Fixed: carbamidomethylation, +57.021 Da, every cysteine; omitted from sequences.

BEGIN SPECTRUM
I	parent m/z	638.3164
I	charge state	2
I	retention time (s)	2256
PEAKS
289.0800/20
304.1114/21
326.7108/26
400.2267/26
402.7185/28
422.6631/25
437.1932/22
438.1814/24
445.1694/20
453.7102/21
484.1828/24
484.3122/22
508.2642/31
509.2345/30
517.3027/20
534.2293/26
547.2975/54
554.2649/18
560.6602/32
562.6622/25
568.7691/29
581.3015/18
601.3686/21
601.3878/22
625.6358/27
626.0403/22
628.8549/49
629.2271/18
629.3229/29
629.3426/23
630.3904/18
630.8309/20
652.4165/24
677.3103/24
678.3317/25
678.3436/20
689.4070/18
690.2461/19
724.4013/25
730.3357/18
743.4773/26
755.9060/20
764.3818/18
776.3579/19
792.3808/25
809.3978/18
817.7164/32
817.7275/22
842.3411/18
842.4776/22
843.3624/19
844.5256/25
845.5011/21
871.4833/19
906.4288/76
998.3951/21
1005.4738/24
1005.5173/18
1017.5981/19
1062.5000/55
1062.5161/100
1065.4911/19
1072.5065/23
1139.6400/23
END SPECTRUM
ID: NVGVNNMFQPR
Est. probability: 0.99
Modifications: none | Formula: C54H86N18O16S | Theoretical neutral mass: 1274.6190 Da | Intensity explained: 24% | Cleavages seen: 8 of 10 | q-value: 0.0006 | Protein: Serine/threonine-protein kinase PknD (NEF87_001219, A0ABY6HN43) | Precursor neutral mass: 1274.618 Da | Residues whose order the peaks leave open: Q9-R11
Peak labels:
400.2267: y3
547.2975: y4
678.3436: y5
792.3808: y6
906.4288: y7
453.7102: y7(2+)
1005.4738: y8
1062.5161: y9
581.3015: y10(2+)
629.3229: p-H2O(2+)

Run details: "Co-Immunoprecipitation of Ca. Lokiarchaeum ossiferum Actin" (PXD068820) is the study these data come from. The sample material stems from Candidatus Lokiarchaeum ossiferum. Conditions of this sample: material: formaldehyde-crosslinked cell lysate; treatment: IgG beads (control); extract: immunoprecipitation, on-bead digest. Proteins were proteolysed with trypsin. The data come from timsTOF HT.